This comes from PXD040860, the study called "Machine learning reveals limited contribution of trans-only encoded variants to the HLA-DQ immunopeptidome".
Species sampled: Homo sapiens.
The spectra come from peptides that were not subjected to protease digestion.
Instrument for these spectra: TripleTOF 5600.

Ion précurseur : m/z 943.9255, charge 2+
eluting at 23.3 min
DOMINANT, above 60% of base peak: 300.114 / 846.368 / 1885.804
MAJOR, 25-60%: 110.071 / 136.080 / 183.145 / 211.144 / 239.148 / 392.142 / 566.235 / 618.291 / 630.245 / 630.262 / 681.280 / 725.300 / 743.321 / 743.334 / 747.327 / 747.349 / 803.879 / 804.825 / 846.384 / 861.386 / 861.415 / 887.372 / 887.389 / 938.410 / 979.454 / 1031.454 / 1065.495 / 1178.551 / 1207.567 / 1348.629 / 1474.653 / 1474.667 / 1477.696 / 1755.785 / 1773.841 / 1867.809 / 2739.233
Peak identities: y7 846.368; y9 +GQ 1031.454; y13 1474.653; y16^2+ +PSD 887.389; b2 +LP 211.144; b7 743.321; b11 1178.551; b12^2+ +G 618.291; b13 +L 1348.629; b14 +E 1477.696; b15^2+ +E 803.879; b16^2+ +D 861.386; y3-H2O 392.142; y16-H2O 1755.785; b7-H2O 725.300; a2 183.145; int. PSDSQD 630.245; imm(H) 110.071
Shortlist: {"LPSDSQDLGQHGLEEDF": "secure"}
Chemical formula: C80H119N21O32
Calculated monoisotopic mass: 1885.8330 Da
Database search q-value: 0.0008
From protein: Serglycin (SRGN, P10124)
Protein positions: 140-156
Taxon: Homo sapiens